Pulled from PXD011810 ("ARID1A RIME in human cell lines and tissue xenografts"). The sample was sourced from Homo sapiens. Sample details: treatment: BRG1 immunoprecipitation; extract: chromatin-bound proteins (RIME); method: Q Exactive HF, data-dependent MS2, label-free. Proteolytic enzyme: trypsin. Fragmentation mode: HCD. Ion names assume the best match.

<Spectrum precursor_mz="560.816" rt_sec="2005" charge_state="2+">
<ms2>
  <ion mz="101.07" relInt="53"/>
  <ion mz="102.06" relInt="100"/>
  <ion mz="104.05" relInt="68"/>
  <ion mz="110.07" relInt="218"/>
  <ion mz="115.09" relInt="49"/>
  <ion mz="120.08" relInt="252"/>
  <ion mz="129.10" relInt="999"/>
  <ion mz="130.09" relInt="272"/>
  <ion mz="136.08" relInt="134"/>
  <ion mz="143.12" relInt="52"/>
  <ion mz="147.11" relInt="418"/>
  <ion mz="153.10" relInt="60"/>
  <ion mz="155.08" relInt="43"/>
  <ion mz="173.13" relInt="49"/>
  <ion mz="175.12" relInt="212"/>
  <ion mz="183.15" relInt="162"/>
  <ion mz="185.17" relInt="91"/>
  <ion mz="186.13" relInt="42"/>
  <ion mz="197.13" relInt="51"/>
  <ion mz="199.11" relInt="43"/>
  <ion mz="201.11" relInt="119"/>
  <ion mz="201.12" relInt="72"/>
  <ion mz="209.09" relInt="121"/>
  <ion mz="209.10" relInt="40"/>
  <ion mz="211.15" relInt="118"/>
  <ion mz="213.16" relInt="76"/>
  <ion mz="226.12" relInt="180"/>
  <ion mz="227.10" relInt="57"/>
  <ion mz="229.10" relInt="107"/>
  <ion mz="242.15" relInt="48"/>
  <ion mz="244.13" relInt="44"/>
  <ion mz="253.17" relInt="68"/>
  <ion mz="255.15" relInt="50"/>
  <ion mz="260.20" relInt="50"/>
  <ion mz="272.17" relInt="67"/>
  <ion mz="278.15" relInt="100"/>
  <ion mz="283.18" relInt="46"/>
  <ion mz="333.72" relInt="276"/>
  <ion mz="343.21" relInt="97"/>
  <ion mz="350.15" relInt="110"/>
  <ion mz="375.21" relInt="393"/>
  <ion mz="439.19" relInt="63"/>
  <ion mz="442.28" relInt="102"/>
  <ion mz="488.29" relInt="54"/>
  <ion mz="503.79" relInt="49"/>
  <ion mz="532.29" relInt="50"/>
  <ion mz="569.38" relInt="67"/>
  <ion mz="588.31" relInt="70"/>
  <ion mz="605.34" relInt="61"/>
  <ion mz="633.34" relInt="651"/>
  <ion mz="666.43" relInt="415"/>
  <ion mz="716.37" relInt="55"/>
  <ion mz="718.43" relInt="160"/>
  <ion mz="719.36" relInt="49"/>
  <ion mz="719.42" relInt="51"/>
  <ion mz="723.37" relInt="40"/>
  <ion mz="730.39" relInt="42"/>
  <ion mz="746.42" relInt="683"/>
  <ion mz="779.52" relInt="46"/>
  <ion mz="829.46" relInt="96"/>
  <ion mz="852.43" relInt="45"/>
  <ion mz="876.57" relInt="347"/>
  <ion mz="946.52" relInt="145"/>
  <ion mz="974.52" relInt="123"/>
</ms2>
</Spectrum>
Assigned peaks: 102.06 (Imm-E); 104.05 (Imm-M); 120.08 (Imm-F); 129.10 (y1-H2O); 130.09 (y1-NH3); 147.11 (y1); 253.17 (b2-NH3); 278.15 (y2); 375.21 (y3); 488.29 (y4); 605.34 (a5); 633.34 (b5); 718.43 (a6); 746.42 (b6); 946.52 (a8); 974.52 (b8)
Sequence: LRFSEIPMK, 99%
Molecular formula: C51H85N13O13S; Bond coverage: 4 of 8; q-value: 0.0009; Protein match: SWI/SNF-related matrix-associated actin-dependent regulator of chromatin subfamily D member 2 (SMARCD2, Q92925); Protein positions: 368-376; Protein's organism: Homo sapiens; Stretches of unproven order: L1-E5